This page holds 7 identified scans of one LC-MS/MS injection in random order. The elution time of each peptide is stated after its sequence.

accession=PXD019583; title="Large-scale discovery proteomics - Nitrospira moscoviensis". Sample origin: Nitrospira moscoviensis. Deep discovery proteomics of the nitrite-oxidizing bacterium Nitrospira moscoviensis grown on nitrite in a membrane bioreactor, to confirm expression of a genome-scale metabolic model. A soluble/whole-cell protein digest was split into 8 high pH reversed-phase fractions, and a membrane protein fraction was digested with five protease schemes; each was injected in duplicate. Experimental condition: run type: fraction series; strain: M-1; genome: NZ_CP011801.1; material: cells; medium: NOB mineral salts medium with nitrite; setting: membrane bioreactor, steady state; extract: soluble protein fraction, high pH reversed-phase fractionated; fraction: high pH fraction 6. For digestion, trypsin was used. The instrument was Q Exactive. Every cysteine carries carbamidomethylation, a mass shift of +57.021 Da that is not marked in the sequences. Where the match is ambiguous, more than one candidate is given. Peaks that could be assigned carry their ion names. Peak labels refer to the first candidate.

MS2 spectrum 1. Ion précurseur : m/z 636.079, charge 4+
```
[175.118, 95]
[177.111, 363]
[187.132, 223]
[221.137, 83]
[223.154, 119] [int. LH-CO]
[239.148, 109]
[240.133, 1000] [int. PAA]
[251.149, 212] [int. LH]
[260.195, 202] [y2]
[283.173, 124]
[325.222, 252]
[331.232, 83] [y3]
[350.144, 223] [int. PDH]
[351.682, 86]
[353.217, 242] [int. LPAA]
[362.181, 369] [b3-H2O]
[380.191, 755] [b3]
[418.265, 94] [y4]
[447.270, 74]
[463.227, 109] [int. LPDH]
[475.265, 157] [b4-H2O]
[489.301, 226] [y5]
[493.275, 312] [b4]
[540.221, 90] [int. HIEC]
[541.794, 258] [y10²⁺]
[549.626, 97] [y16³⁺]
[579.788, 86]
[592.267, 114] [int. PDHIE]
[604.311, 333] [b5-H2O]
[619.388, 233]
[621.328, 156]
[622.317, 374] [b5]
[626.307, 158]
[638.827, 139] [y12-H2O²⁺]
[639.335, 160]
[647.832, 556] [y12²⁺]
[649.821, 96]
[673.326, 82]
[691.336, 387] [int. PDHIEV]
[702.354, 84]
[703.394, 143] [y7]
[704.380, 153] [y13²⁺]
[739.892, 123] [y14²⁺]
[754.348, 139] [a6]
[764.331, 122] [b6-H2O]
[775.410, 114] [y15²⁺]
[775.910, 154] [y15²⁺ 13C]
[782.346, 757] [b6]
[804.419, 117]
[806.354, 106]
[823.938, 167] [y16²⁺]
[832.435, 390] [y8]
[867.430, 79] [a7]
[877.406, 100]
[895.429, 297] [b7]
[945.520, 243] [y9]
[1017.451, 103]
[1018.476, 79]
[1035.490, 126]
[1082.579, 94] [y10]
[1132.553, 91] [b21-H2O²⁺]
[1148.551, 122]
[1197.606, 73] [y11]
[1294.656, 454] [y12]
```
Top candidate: ELHIECLPAALPDHIEVDASALK (near certain)
Eluted at 83.4 min

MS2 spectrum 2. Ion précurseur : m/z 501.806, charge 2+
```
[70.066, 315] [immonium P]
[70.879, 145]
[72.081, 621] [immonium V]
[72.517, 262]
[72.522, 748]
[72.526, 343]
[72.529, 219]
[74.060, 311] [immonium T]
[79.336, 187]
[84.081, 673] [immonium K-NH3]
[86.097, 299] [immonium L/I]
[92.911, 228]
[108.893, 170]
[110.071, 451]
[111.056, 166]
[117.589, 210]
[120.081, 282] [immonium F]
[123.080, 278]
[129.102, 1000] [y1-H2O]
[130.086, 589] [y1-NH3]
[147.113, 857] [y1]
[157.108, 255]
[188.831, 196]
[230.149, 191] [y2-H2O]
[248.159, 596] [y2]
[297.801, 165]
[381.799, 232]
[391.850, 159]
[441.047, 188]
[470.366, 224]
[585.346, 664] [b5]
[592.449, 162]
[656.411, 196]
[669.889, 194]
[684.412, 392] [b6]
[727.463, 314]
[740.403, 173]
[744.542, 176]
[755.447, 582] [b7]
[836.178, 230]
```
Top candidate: RPFAIVATK (near certain)
Eluted at 24.4 min

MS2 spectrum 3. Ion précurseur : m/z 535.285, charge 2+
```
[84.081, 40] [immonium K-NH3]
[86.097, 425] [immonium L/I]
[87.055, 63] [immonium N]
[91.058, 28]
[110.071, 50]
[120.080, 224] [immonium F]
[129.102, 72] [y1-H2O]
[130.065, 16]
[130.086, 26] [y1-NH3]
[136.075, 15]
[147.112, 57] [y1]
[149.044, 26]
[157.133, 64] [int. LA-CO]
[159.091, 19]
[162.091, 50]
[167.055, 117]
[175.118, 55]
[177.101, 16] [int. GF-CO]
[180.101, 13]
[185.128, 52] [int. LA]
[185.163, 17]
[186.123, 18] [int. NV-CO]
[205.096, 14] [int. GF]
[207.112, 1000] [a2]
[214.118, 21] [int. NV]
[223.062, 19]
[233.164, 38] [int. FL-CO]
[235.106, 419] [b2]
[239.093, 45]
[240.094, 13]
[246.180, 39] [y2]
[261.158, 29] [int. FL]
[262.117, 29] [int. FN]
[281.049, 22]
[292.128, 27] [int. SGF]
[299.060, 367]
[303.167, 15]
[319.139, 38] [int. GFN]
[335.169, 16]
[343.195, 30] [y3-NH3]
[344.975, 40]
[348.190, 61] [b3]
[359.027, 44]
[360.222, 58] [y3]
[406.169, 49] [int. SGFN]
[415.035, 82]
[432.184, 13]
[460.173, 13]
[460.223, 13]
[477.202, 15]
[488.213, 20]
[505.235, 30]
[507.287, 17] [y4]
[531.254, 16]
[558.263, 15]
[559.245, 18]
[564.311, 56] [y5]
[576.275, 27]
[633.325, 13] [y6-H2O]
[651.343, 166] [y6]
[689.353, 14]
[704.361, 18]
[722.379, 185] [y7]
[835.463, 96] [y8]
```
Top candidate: SFLASGFNVK (near certain)
Eluted at 56.1 min

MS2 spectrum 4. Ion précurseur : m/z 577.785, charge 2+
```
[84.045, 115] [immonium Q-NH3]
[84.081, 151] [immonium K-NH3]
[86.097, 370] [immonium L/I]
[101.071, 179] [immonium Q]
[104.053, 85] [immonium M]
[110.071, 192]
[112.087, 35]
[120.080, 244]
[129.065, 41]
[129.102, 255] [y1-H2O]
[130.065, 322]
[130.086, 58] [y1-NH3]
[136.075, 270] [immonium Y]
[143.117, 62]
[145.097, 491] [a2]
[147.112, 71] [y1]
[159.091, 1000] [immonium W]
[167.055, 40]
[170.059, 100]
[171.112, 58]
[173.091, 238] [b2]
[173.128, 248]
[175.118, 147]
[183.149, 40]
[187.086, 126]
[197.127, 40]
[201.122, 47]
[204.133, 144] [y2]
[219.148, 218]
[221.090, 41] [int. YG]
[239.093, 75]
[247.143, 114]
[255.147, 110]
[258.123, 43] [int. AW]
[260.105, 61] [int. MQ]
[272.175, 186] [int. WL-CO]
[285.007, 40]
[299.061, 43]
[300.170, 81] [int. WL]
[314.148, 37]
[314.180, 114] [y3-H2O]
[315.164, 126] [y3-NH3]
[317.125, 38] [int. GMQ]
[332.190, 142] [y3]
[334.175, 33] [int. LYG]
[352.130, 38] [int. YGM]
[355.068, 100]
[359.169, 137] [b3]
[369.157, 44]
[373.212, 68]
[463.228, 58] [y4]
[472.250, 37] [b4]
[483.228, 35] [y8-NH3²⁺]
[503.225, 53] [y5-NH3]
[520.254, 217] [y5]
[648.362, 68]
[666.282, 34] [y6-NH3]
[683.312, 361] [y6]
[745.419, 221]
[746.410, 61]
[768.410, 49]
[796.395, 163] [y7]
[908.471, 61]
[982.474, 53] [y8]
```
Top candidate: TAWLYGMQGK (near certain)
Eluted at 53.6 min

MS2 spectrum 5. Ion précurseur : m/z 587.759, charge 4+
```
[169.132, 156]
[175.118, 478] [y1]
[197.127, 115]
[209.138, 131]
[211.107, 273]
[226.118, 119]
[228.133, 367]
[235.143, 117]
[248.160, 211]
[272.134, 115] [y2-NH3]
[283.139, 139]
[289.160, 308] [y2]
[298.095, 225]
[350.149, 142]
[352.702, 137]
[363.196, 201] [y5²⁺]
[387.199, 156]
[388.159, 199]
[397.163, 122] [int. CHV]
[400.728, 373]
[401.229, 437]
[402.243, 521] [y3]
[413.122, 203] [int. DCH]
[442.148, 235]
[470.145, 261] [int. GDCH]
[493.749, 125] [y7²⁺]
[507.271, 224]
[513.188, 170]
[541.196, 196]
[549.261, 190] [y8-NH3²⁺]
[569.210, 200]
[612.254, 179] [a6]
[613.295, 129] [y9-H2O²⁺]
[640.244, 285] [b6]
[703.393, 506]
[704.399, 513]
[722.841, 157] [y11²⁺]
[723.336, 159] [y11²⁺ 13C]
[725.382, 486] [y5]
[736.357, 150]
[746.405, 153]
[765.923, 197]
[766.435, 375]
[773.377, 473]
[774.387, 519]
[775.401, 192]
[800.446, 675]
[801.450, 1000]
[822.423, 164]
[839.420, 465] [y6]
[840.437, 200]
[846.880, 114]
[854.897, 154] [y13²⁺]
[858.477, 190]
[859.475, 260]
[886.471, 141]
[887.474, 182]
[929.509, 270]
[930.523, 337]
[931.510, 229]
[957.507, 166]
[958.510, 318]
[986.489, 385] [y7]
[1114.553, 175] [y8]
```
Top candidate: AGDCHVYTSNEQFNHWLNR (near certain)
Eluted at 55.0 min

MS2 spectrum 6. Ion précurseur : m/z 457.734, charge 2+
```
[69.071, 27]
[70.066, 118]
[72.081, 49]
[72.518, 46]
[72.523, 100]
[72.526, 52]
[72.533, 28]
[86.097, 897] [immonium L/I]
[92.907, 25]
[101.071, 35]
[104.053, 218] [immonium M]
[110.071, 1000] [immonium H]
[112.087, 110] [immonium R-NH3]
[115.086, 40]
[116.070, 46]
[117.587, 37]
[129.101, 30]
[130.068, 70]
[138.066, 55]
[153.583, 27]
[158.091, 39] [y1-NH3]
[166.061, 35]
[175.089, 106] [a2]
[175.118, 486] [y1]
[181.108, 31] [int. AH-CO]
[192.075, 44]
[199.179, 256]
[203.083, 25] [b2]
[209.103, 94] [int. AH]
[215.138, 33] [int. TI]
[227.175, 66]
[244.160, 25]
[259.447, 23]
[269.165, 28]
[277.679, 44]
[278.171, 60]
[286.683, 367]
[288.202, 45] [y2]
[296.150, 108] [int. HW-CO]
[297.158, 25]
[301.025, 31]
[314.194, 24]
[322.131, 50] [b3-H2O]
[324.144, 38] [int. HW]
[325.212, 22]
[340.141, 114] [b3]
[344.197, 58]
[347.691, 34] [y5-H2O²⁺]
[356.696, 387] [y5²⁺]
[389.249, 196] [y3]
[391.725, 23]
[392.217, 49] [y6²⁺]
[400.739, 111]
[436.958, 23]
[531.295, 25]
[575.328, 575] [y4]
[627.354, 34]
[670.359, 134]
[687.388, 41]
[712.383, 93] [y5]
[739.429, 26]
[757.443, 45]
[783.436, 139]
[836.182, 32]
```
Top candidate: MAHWTIR (near certain)
Eluted at 26.0 min

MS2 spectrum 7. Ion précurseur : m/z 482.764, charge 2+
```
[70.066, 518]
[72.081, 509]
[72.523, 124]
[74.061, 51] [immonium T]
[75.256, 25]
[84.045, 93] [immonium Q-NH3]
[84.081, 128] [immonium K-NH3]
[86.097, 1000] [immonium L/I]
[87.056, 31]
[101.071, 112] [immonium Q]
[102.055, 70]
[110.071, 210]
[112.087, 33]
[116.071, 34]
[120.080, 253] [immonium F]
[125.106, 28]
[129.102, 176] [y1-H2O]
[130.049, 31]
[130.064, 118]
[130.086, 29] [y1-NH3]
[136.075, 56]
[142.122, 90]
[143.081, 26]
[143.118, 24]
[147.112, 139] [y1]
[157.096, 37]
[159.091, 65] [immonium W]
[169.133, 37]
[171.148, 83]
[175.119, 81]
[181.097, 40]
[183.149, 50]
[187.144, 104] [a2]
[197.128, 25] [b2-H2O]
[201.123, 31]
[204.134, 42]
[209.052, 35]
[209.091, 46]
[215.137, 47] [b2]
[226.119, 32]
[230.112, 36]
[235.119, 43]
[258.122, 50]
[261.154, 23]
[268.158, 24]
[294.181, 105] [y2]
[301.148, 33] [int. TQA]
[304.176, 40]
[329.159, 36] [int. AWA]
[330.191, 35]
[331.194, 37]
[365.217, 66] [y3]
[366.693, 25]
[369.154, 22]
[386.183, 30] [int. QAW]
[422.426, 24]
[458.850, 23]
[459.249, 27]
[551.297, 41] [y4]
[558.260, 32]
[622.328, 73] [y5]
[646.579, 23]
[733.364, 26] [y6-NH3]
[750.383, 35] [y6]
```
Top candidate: LTQAWAFK (near certain)
Eluted at 46.5 min